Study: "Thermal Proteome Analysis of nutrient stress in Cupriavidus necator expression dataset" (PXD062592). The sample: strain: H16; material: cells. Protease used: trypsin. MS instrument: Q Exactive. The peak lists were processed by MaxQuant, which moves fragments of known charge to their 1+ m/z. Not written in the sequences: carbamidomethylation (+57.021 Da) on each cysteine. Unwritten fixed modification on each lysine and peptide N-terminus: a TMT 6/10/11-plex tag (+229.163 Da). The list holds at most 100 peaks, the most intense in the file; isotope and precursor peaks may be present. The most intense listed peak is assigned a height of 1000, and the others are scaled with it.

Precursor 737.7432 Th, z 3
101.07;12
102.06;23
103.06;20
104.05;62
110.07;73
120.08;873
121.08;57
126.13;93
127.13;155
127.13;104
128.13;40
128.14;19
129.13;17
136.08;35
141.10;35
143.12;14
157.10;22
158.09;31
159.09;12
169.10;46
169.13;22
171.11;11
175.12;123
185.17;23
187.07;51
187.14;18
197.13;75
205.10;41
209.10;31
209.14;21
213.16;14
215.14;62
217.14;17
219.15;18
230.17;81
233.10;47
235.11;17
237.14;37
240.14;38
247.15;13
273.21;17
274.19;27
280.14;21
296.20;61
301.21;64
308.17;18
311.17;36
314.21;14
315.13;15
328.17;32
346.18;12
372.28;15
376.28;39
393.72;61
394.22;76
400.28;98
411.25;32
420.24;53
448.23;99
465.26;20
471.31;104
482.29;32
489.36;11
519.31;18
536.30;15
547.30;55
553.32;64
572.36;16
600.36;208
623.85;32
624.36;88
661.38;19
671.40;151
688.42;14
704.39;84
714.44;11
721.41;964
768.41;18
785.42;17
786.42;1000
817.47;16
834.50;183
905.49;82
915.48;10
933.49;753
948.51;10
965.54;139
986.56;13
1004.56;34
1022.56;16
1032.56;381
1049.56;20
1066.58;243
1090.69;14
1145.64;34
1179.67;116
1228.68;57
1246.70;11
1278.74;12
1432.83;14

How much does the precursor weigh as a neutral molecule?
2210.208 Da, obtained as 3 × (m/z − 1.00728).

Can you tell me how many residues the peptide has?
Its length is 19 residues.

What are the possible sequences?
AVAEADFVITMLPAAAHVR, almost certain, 99%

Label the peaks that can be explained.
102.06: immonium E
104.05: immonium M
110.07: immonium H
120.08: immonium F
121.08: immonium F 13C
126.13: reporter ion
127.13: reporter ion
127.13: reporter ion
128.13: reporter ion
128.14: reporter ion
129.13: reporter ion
141.10: internal PA-CO
143.12: internal VA-CO
158.09: y1-NH3+
169.10: internal PA
171.11: internal VA
175.12: y1+
185.17: internal VI-CO
187.07: internal AD
187.14: internal IT-CO
197.13: internal IT-H2O
205.10: internal TM-CO
209.10: internal AH
209.14: internal HV-CO
213.16: internal VI
215.14: internal IT
219.15: internal FV-CO
230.17: tag ion
233.10: internal TM
237.14: internal HV
240.14: internal PAA
247.15: internal FV
273.21: a1+
274.19: y2+
280.14: internal AAH
296.20: internal VIT-H2O
301.21: b1+
308.17: internal AHV
311.17: internal PAAA
314.21: internal VIT
328.17: internal ITM-H2O
346.18: internal ITM
372.28: a2+
394.22: y3-NH3+
400.28: b2+
411.25: y3+
448.23: internal PAAAH
465.26: y4-NH3+
471.31: b3+
482.29: y4+
536.30: y5-NH3+
547.30: internal PAAAHV
553.32: y5+
572.36: a4+
600.36: b4+
624.36: y6+
671.40: b5+
704.39: y7-NH3+
721.41: y7+
768.41: b6-H2O+
786.42: b6+
817.47: y8-NH3+
834.50: y8+
905.49: a7+
915.48: b7-H2O+
933.49: b7+
948.51: y9-NH3+
965.54: y9+
1004.56: a8+
1032.56: b8+
1049.56: y10-NH3+
1066.58: y10+
1145.64: b9+
1179.67: y11+
1228.68: b10-H2O+
1246.70: b10+
1278.74: y12+